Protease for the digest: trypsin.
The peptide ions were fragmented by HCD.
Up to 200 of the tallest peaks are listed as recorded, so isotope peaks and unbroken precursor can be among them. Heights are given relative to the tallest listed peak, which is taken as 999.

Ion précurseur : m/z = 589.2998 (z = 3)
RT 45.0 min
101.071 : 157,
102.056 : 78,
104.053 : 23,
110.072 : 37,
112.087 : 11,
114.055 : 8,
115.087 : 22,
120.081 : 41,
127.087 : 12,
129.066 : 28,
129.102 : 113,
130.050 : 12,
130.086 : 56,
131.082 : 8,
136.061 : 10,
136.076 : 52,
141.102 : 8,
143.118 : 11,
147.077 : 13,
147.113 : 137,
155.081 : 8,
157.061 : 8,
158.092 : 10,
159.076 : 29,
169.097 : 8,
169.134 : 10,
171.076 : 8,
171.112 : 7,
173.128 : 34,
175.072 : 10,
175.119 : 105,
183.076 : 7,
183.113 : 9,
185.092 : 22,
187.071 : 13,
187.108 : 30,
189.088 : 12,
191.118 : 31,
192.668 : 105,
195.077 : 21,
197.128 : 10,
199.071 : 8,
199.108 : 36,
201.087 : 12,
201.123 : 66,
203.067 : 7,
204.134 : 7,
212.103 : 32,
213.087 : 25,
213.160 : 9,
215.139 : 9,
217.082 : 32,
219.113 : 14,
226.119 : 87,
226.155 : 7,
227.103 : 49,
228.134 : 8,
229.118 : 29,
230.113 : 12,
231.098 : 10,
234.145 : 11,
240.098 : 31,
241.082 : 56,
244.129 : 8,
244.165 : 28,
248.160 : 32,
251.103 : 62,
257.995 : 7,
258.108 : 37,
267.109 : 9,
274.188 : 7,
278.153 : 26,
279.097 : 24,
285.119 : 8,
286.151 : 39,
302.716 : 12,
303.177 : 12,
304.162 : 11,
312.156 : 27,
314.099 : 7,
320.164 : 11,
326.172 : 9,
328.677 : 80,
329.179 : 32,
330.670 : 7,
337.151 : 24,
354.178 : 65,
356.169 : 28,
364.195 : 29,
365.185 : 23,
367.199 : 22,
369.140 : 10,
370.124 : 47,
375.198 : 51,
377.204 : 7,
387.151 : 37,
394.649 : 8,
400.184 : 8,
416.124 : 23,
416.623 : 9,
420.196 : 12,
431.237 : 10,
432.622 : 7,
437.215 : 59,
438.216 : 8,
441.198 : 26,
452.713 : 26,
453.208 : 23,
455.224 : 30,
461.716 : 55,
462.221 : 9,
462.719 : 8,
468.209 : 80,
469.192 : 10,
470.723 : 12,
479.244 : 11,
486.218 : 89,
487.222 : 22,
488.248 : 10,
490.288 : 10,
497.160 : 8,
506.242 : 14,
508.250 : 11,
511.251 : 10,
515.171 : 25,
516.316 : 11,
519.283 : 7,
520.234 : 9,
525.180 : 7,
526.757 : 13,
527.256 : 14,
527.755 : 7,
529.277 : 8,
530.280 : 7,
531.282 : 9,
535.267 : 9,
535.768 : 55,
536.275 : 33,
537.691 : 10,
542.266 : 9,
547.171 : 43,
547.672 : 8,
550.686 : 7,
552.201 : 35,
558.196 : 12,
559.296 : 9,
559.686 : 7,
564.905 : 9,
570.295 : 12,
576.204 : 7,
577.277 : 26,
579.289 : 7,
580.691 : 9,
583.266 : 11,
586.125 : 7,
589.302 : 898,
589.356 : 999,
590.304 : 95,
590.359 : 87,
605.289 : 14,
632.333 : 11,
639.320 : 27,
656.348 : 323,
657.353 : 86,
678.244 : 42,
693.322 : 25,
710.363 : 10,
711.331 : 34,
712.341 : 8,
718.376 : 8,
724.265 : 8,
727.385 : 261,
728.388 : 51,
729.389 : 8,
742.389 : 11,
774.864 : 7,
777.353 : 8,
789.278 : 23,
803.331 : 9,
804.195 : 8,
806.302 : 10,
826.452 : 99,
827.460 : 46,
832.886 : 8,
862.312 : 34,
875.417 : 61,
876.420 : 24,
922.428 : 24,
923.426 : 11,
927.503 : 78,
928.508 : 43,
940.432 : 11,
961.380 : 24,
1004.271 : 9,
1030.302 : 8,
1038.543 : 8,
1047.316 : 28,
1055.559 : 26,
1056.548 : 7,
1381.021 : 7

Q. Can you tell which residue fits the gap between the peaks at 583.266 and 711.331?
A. With a residue mass of 128.059, glutamine (Q) matches the gap of 128.065.

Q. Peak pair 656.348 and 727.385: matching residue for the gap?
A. The distance between the peaks is 71.037, which fits the residue mass of alanine (A), 71.037.

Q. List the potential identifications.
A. QEEVPQQTVAPQQQR (99%)

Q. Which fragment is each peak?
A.
101.071 a1
102.056 Imm-E
112.087 Imm-R-17
141.102 AP-28 internal
143.118 VA-28 internal
158.092 y1-17
169.097 AP internal
169.134 VP-28 internal
171.112 VA internal
173.128 TV-28 internal
175.119 y1
183.113 TV-18 internal
197.128 VP internal
201.123 TV internal
226.119 PQ internal
229.118 EV internal
230.113 a2
240.098 b2-18
241.082 b2-17
258.108 b2
286.151 y2-17
303.177 y2
320.164 y5-17^2
326.172 EVP internal
328.677 y5^2
329.179 y5^2 13C
354.178 PQQ internal
364.195 y6^2
369.140 b3-18
370.124 b3-17
387.151 b3
431.237 y3
455.224 PQQT internal
468.209 b4-18
469.192 b4-17
486.218 b4
487.222 b4 13C
519.283 y9-18^2
542.266 y4-17
559.296 y4
583.266 b5
589.302 p^3
639.320 y5-17
656.348 y5
657.353 y5 13C
693.322 b6-18
710.363 y6-17
711.331 b6
727.385 y6
728.388 y6 13C
729.389 y6 13C2
826.452 y7
827.460 y7 13C
922.428 b8-18
923.426 b8-18 13C
927.503 y8
928.508 y8 13C
940.432 b8
1055.559 y9

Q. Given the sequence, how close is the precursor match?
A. The deviation from the calculated m/z of 589.2991 is +1.2 ppm.

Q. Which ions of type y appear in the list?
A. y1, y2, y3, y4, y5, y6, y7, y8 and y9.

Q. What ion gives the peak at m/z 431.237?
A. The identity of the m/z 431.237 peak is y3: the last 3 residues (QQR), charge 1+.